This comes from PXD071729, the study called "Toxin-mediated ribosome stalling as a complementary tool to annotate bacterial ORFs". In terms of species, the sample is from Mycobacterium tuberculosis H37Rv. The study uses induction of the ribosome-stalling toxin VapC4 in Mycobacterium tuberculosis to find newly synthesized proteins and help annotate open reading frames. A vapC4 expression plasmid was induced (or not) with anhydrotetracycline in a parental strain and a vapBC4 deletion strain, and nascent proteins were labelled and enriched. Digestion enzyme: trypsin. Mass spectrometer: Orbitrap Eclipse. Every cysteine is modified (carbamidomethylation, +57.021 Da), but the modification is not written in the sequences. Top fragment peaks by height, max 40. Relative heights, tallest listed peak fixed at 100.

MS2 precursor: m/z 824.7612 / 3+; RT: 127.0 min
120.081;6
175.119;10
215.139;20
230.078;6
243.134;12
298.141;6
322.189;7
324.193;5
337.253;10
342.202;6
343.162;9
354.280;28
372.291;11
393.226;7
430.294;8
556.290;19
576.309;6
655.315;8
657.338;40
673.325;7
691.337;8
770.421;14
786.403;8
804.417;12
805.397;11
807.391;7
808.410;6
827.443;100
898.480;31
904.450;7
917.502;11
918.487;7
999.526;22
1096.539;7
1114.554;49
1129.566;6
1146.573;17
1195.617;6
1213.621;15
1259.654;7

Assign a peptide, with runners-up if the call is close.
EIVTTM[+15.9949]LINDLVDTAGITYAFR, probability 0.99

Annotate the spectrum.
[(827.443, "y7"), (1114.554, "y10"), (657.338, "y5"), (898.480, "y8"), (999.526, "y9"), (215.139, "a2"), (556.290, "y4"), (1146.573, "b10"), (1213.621, "y11"), (770.421, "y6"), (243.134, "b2"), (804.417, "b7"), (917.502, "b8"), (175.119, "y1"), (343.162, "int. IND"), (691.337, "b6"), (786.403, "b7-H2O"), (1096.539, "y10-H2O"), (322.189, "y2"), (1259.654, "b11"), (673.325, "b6-H2O"), (393.226, "y3"), (230.078, "int. ND"), (342.202, "b3"), (120.081, "immonium F"), (1195.617, "y11-H2O"), (324.193, "b3-H2O")]

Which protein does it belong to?
NAD-specific glutamate dehydrogenase (gdh, O53203), residues 1339 to 1360.